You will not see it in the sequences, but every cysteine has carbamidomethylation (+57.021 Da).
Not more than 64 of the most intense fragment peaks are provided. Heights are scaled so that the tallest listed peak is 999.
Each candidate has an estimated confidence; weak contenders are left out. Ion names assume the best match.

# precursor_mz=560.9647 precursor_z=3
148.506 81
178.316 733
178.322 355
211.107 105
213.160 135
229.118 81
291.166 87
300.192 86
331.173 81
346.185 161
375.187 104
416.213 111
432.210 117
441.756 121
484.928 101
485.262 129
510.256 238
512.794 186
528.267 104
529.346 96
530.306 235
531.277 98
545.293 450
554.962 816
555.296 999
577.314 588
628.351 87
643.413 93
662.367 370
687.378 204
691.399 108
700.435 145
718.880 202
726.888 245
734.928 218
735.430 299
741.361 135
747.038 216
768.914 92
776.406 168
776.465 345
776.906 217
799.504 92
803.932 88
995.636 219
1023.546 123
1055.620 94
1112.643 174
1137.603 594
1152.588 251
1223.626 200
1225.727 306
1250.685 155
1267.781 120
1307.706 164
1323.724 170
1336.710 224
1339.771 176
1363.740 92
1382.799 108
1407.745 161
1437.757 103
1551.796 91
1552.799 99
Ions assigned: {"291.166": "y3 +SGK", "512.794": "y10 2+", "577.314": "y11 2+ +E", "1323.724": "y13 +GL", "662.367": "y13 2+", "726.888": "y14 2+ +E", "484.928": "y14 3+", "346.185": "z4", "530.306": "z6 +AL", "1137.603": "z11", "1250.685": "z12 +L", "1307.706": "z13 +G", "718.880": "z14 2+ +E", "229.118": "b2 +EV", "528.267": "b5 +EGL", "375.187": "c3 +EVE", "432.210": "c4 +G", "545.293": "c5 +L", "1023.546": "c9", "1152.588": "c10 +E", "1223.626": "c11 +A", "1336.710": "c12 +L", "1407.745": "c13 +A", "1551.796": "c15 +SG", "776.406": "c15 2+", "1437.757": "z14+H", "211.107": "b2-H2O", "510.256": "b5-H2O", "554.962": "precursor-H2O 3+", "213.160": "int. VL", "485.262": "y14 3+ isotope", "555.296": "precursor-H2O 3+ isotope", "776.906": "c15 2+ isotope", "1552.799": "c15 isotope"}
Top hit: EVEGLEVLHEALASGK
Match probability: 99%
Modifications: none | Calculated mass: 1679.8730 Da | Precursor error: -0.4 ppm | Bond coverage: 11 of 15 | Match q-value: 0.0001 | Order not fixed by the main ion series: E1-V2, V7-H9, S14-G15

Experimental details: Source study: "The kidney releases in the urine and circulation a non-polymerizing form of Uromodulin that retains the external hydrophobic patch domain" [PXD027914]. Experimental condition: organism: Homo sapiens; method: Orbitrap Fusion Lumos, trypsin digest, EThcD. Proteins were digested with trypsin. Tandem mass spectra were obtained by EThcD.